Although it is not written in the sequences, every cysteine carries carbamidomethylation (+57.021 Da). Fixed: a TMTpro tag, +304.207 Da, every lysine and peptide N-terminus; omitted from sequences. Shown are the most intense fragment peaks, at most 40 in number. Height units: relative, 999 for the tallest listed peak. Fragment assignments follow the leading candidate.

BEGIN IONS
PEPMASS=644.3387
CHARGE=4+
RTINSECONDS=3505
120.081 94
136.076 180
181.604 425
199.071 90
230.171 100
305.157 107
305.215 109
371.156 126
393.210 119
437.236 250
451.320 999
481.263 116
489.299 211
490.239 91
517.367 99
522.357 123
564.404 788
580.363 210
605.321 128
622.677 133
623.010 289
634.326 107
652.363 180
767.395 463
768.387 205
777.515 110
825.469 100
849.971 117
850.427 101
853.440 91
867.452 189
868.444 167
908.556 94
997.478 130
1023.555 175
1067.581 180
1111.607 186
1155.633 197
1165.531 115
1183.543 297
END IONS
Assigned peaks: y(1) (451.320), y(2) (564.404), b(4) (767.395), b(8) (1183.543), b(2) (489.299), b(3) (652.363), Imm-Y (136.076), b(5) (868.444), b(6) (997.478), internal-ADPS (371.156), b(8)-H2O (1165.531), y(4) (777.515), tag ion (305.215), b(5)-H2O (850.427), y(5) (908.556)
Possible peptides:
1. PSYDTEADPSEGLMNVLK, very high, 99%
Calculated mass: 2573.3180 Da
Mass error: +3.0 ppm
Share of listed intensity explained: 51%
Bonds covered: 10 of 17
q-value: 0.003
Protein: Calcyclin-binding protein (Cacybp, Q9CXW3)
Protein's organism: Mus musculus
Measured neutral mass: 2573.326 Da

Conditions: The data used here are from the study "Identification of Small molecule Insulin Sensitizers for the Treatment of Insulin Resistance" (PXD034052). Organism(s): Mus musculus. Conditions of this sample: multiplex: pooled TMTpro-16plex channels of mixed experimental conditions. Enzyme: trypsin. The mass spectrometer used was Orbitrap Eclipse, with HCD as the fragmentation method.